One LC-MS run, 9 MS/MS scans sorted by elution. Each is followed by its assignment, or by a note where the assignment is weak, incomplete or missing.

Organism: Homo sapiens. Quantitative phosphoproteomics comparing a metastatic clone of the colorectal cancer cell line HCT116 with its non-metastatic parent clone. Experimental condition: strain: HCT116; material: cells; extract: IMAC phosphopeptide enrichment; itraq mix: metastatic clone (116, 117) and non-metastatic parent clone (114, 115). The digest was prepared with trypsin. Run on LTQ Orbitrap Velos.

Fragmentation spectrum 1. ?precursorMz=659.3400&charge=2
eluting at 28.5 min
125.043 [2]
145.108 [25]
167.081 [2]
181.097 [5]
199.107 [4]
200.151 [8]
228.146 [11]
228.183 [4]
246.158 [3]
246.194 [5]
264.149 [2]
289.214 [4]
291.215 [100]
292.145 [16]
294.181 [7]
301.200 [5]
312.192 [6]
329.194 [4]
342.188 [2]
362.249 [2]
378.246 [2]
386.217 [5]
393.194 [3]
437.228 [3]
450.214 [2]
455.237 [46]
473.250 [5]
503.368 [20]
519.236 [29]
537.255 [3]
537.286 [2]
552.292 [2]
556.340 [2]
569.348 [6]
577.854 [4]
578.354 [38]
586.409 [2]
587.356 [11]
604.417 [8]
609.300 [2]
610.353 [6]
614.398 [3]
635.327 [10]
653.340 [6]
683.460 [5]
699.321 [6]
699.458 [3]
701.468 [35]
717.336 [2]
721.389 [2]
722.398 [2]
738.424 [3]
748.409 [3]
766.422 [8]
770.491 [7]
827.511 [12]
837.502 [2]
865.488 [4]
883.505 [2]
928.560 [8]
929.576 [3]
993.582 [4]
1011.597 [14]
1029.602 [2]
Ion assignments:
| m/z | ion |
|---|---|
| 291.215 | y1 +K(itraq4) |
| 503.368 | y3 +LV |
| 604.417 | y4 +T |
| 701.468 | y5 +P |
| 292.145 | b1 +(itraq4)-M(ox) |
| 393.194 | b2 +T |
| 450.214 | b3 +G |
| 586.409 | y4-H2O |
| 683.460 | y5-H2O |
| 770.491 | y6-H3PO4 |
| 827.511 | y7-H3PO4 |
| 928.560 | y8-H3PO4 |
| 329.194 | b2-CH4SO |
| 386.217 | b3-CH4SO |
| 519.236 | b4-H3PO4 |
| 717.336 | b6-H3PO4 |
| 264.149 | a1 |
| 610.353 | p-H3PO4(2+) |
| 181.097 | int PT-H2O |
| 199.107 | int PT |
| 294.181 | int PTL-H2O |
| 312.192 | int PTL |
| 145.108 | whole tag |
Candidate sequences:
1) (itraq4)-M(ox)TGS(ph)PTLVK(itraq4), 0.99
Monoisotopic mass: 1316.6655 Da; Mass error: -0.0 ppm; Share of listed intensity explained: 55%; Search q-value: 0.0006

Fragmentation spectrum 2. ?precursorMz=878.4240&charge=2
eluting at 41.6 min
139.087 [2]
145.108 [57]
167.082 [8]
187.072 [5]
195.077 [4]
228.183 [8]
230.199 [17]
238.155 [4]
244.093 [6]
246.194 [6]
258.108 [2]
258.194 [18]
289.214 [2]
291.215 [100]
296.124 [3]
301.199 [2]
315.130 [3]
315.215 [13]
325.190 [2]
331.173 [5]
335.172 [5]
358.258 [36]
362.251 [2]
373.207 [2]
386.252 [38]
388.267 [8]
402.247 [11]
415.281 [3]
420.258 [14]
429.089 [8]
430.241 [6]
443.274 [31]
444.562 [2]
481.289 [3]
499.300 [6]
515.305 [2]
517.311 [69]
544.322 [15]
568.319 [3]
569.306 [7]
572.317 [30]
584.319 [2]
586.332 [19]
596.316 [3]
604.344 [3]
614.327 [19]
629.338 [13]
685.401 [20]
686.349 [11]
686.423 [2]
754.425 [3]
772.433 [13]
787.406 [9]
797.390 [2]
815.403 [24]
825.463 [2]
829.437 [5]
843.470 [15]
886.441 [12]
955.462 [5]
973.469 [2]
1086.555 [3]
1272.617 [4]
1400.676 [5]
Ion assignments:
| m/z | ion |
|---|---|
| 291.215 | y1 +K(itraq4) |
| 420.258 | y2 +E |
| 517.311 | y3 +P |
| 258.194 | b1 +(itraq4)-L |
| 315.215 | b2 +G |
| 386.252 | b3 +A |
| 443.274 | b4 +G |
| 572.317 | b5 +E |
| 629.338 | b6 +G |
| 815.403 | b8 +GE |
| 886.441 | b9 +A |
| 973.469 | b10 +S |
| 402.247 | y2-H2O |
| 499.300 | y3-H2O |
| 586.332 | y4-H3PO4 |
| 685.401 | y5-H3PO4 |
| 772.433 | y6-H3PO4 |
| 843.470 | y7-H3PO4 |
| 1086.555 | y10-H3PO4 |
| 1272.617 | y12-H3PO4 |
| 1400.676 | y14-H3PO4 |
| 797.390 | b8-H2O |
| 955.462 | b10-H2O |
| 230.199 | a1 |
| 358.258 | a3 |
| 415.281 | a4 |
| 544.322 | a5 |
| 787.406 | a8 |
| 829.437 | p-H3PO4(2+) |
| 187.072 | int GE |
| 244.093 | int GEG |
| 258.108 | int AGE |
| 315.130 | int GAGE |
| 145.108 | whole tag |
Candidate sequences:
1) (itraq4)-LGAGEGGEASVS(ph)PEK(itraq4), 0.98
Monoisotopic mass: 1754.8331 Da; Mass error: +0.2 ppm; Share of listed intensity explained: 82%; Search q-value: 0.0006

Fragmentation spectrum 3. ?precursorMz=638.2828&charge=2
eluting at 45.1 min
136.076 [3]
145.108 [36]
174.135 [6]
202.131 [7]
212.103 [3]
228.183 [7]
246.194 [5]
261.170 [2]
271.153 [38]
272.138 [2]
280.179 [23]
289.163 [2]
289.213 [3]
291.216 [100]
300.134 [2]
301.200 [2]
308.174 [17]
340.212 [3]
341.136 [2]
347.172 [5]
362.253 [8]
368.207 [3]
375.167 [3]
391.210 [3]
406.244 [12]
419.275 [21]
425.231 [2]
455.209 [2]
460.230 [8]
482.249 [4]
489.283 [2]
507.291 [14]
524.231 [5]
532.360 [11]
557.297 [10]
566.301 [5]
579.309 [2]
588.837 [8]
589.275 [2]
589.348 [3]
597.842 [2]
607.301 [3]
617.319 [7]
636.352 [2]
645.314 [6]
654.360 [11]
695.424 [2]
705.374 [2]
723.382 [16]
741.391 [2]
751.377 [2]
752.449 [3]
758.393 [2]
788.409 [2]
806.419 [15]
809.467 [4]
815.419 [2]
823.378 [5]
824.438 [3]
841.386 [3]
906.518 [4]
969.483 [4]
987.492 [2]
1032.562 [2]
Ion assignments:
| m/z | ion |
|---|---|
| 291.216 | y1 +K(itraq4) |
| 406.244 | y2 +D |
| 507.291 | y3 +T |
| 654.360 | y4 +F |
| 308.174 | b1 +(itraq4)-Y |
| 455.209 | b2 +M(ox) |
| 489.283 | y3-H2O |
| 636.352 | y4-H2O |
| 723.382 | y5-H3PO4 |
| 391.210 | b2-CH4SO |
| 524.231 | b3-H3PO4 |
| 280.179 | a1 |
| 136.076 | Imm-Y |
| 145.108 | whole tag |
Candidate sequences:
1) (itraq4)-YM(ox)S(ph)FTDK(itraq4), 0.99
Monoisotopic mass: 1274.5498 Da; Mass error: +1.0 ppm; Share of listed intensity explained: 49%; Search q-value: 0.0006

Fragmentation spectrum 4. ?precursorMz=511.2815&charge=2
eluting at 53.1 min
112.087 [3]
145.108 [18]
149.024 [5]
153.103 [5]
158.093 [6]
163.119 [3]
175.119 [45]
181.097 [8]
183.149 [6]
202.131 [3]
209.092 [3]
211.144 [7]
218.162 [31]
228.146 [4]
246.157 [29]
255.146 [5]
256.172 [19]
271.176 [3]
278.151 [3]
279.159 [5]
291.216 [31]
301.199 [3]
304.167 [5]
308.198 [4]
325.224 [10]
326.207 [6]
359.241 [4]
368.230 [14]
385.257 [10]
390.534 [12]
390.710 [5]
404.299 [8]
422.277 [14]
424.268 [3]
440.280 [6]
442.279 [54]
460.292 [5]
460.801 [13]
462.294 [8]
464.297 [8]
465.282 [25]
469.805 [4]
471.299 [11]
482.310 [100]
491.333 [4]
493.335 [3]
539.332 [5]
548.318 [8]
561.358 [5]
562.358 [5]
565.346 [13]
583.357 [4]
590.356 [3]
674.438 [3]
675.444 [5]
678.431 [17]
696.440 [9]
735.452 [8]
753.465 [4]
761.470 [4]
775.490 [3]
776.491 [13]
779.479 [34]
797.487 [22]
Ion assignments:
| m/z | ion |
|---|---|
| 175.119 | y1 +R |
| 385.257 | y3 +PL |
| 482.310 | y4 +P |
| 246.157 | b1 +(itraq4)-T |
| 359.241 | b2 +L |
| 158.093 | y1-NH3 |
| 271.176 | y2-NH3 |
| 368.230 | y3-NH3 |
| 464.297 | y4-H2O |
| 465.282 | y4-NH3 |
| 565.346 | y5-H3PO4 |
| 678.431 | y6-H3PO4 |
| 442.279 | b3-H3PO4 |
| 539.332 | b4-H3PO4 |
| 218.162 | a1 |
| 462.294 | p-H3PO4(2+) |
| 183.149 | int PL-CO |
| 211.144 | int PL |
| 308.198 | int PPL |
| 112.087 | Imm-R-NH3 |
| 145.108 | whole tag |
Candidate sequences:
1) (itraq4)-TLT(ph)PPLR, 0.99
Monoisotopic mass: 1020.5491 Da; Mass error: -0.6 ppm; Share of listed intensity explained: 55%; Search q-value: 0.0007

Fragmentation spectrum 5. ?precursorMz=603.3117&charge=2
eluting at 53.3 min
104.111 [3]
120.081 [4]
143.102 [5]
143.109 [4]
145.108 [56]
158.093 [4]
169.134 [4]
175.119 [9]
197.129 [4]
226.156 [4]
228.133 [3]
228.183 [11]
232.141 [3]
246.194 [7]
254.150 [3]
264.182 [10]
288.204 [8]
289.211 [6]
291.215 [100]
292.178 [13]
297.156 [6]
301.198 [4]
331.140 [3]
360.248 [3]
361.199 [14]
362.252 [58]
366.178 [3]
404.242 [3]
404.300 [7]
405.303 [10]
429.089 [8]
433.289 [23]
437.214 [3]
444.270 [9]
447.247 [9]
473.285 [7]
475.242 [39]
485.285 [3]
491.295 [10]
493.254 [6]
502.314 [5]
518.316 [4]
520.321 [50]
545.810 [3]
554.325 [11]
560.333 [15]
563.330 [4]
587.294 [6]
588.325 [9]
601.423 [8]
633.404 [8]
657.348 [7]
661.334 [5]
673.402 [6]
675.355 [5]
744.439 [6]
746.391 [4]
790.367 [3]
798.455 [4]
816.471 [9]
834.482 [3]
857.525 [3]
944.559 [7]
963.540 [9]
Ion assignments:
| m/z | ion |
|---|---|
| 291.215 | y1 +K(itraq4) |
| 362.252 | y2 +A |
| 433.289 | y3 +A |
| 520.321 | y4 +S |
| 633.404 | y5 +I |
| 292.178 | b1 +(itraq4)-F |
| 502.314 | y4-H2O |
| 816.471 | y7-H3PO4 |
| 361.199 | b2-H3PO4 |
| 475.242 | b3-H3PO4 |
| 588.325 | b4-H3PO4 |
| 675.355 | b5-H3PO4 |
| 746.391 | b6-H3PO4 |
| 264.182 | a1 |
| 554.325 | p-H3PO4(2+) |
| 228.133 | int NI |
| 120.081 | Imm-F |
| 145.108 | whole tag |
Candidate sequences:
1) (itraq4)-FS(ph)NISAAK(itraq4), 0.99
Monoisotopic mass: 1204.6097 Da; Mass error: -0.7 ppm; Share of listed intensity explained: 61%

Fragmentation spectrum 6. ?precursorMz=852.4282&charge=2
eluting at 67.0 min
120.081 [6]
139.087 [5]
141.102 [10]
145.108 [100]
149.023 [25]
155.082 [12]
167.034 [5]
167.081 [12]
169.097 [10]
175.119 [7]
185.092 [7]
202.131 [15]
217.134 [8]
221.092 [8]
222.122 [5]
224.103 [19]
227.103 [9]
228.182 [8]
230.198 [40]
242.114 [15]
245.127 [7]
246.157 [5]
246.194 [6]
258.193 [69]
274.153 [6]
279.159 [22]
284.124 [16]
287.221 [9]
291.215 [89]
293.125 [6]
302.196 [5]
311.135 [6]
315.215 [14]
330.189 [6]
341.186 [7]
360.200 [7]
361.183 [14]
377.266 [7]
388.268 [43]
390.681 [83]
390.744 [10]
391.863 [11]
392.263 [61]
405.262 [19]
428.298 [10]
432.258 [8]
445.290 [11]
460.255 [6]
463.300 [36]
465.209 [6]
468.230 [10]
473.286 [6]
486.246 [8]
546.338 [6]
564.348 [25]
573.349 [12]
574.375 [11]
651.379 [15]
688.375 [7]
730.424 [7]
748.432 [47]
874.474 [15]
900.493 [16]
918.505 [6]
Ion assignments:
| m/z | ion |
|---|---|
| 291.215 | y1 +K(itraq4) |
| 392.263 | y2 +T |
| 463.300 | y3 +A |
| 564.348 | y4 +T |
| 651.379 | y5 +S |
| 748.432 | y6 +P |
| 258.193 | b1 +(itraq4)-L |
| 405.262 | b2 +F |
| 573.349 | b4 +PA |
| 688.375 | b5 +D |
| 445.290 | y3-H2O |
| 546.338 | y4-H2O |
| 730.424 | y6-H2O |
| 918.505 | y8-H3PO4 |
| 230.198 | a1 |
| 377.266 | a2 |
| 141.102 | int PA-CO |
| 167.081 | int PS-H2O |
| 169.097 | int PA |
| 185.092 | int PS |
| 217.134 | int FP-CO |
| 245.127 | int FP |
| 284.124 | int PAD |
| 120.081 | Imm-F |
| 145.108 | whole tag |
Candidate sequences:
1) (itraq4)-LFPADTS(ph)PSTATK(itraq4), 0.65
2) (itraq4)-LFPADT(ph)SPSTATK(itraq4), 0.35
The doubt is over which residue is modified.

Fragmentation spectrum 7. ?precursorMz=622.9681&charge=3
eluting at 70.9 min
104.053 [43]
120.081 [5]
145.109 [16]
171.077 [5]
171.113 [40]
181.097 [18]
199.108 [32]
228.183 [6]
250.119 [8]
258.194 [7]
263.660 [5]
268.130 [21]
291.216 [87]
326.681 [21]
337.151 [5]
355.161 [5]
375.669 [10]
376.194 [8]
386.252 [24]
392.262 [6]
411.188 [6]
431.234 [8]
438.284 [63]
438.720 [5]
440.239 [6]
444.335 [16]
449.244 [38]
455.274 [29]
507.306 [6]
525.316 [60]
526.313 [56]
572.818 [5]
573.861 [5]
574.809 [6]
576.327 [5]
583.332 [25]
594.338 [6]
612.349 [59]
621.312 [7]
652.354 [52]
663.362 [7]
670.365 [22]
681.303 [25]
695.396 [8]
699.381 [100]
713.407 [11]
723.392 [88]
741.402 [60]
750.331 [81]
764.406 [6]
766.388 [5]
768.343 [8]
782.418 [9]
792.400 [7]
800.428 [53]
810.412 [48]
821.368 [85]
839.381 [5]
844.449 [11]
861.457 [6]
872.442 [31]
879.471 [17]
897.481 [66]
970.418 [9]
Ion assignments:
| m/z | ion |
|---|---|
| 291.216 | y1 +K(itraq4) |
| 438.284 | y2 +F |
| 525.316 | y3 +S |
| 612.349 | y4 +S |
| 699.381 | y5 +S |
| 800.428 | y6 +T |
| 897.481 | y7 +P |
| 449.244 | y7(2+) |
| 258.194 | b1 +(itraq4)-L |
| 386.252 | b2 +Q |
| 768.343 | b6 |
| 839.381 | b7 +A |
| 970.418 | b8 +M |
| 507.306 | y3-H2O |
| 594.338 | y4-H2O |
| 782.418 | y6-H2O |
| 879.471 | y7-H2O |
| 440.239 | y7-H2O(2+) |
| 455.274 | b3-H3PO4 |
| 526.313 | b4-H3PO4 |
| 583.332 | b5-H3PO4 |
| 670.365 | b6-H3PO4 |
| 750.331 | b6-H2O |
| 741.402 | b7-H3PO4 |
| 821.368 | b7-H2O |
| 872.442 | b8-H3PO4 |
| 171.113 | int PT-CO |
| 181.097 | int PT-H2O |
| 199.108 | int PT |
| 104.053 | Imm-M |
| 120.081 | Imm-F |
| 145.109 | whole tag |
Candidate sequences:
1) (itraq4)-LQS(ph)AGSAMPTSSSFK(itraq4), 0.99
Monoisotopic mass: 1865.8838 Da; Mass error: -0.7 ppm; Share of listed intensity explained: 73%; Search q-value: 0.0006

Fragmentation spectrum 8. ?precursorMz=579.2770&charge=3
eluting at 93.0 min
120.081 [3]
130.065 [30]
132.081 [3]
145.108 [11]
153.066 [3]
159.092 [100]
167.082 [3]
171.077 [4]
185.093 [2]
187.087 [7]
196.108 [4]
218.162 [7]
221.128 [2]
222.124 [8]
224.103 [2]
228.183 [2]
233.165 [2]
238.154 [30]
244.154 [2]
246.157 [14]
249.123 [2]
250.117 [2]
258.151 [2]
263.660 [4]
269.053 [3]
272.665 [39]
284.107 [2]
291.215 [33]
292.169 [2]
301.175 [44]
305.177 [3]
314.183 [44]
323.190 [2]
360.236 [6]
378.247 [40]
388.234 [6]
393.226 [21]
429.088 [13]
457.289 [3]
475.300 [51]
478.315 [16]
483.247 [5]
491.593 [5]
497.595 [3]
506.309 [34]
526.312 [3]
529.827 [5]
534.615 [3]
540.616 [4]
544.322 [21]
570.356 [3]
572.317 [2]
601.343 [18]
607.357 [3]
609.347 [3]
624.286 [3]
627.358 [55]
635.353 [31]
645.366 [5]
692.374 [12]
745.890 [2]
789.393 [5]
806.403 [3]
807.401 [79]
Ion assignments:
| m/z | ion |
|---|---|
| 291.215 | y1 +K(itraq4) |
| 378.247 | y2 +S |
| 475.300 | y3 +P |
| 238.154 | y3(2+) |
| 246.157 | b1 +(itraq4)-T |
| 393.226 | b2 +F |
| 506.309 | b3 +L |
| 635.353 | b4 +E |
| 692.374 | b5 +G |
| 807.401 | b6 +D |
| 360.236 | y2-H2O |
| 457.289 | y3-H2O |
| 544.322 | y4-H3PO4 |
| 624.286 | y4-H2O |
| 272.665 | y4-H3PO4(2+) |
| 645.366 | y5-H3PO4 |
| 323.190 | y5-H3PO4(2+) |
| 789.393 | b6-H2O |
| 218.162 | a1 |
| 478.315 | a3 |
| 607.357 | a4 |
| 167.082 | int PS-H2O |
| 185.093 | int PS |
| 269.053 | int TS(ph) |
| 120.081 | Imm-F |
| 159.092 | Imm-W |
| 145.108 | whole tag |
Candidate sequences:
1) (itraq4)-TFLEGDWTS(ph)PSK(itraq4), 0.99
Monoisotopic mass: 1734.8110 Da; Mass error: -1.0 ppm; Share of listed intensity explained: 65%; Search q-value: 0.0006

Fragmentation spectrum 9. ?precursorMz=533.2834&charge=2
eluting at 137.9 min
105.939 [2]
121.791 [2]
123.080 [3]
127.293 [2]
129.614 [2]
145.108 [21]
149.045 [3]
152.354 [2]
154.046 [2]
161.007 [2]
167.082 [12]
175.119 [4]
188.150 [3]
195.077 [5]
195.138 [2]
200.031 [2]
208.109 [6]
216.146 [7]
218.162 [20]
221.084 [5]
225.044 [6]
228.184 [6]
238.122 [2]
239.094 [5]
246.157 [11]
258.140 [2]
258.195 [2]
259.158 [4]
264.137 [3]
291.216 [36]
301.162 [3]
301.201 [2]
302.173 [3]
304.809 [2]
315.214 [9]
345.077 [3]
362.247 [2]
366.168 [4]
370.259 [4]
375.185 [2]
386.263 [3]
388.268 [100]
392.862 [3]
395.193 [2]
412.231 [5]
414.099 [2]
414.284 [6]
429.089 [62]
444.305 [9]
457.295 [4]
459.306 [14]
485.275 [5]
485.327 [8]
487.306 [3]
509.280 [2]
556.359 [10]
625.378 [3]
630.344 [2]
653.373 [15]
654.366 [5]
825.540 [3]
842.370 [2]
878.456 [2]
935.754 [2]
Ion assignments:
| m/z | ion |
|---|---|
| 291.216 | y1 +K(itraq4) |
| 388.268 | y2 +P |
| 459.306 | y3 +A |
| 556.359 | y4 +P |
| 246.157 | b1 +(itraq4)-T |
| 370.259 | y2-H2O |
| 625.378 | y5-H3PO4 |
| 412.231 | b3-H3PO4 |
| 509.280 | b4-H3PO4 |
| 218.162 | a1 |
| 315.214 | a2 |
Candidate sequences:
1) (itraq4)-TPS(ph)PAPK(itraq4), 0.98
Monoisotopic mass: 1064.5511 Da; Mass error: +1.1 ppm; Share of listed intensity explained: 44%; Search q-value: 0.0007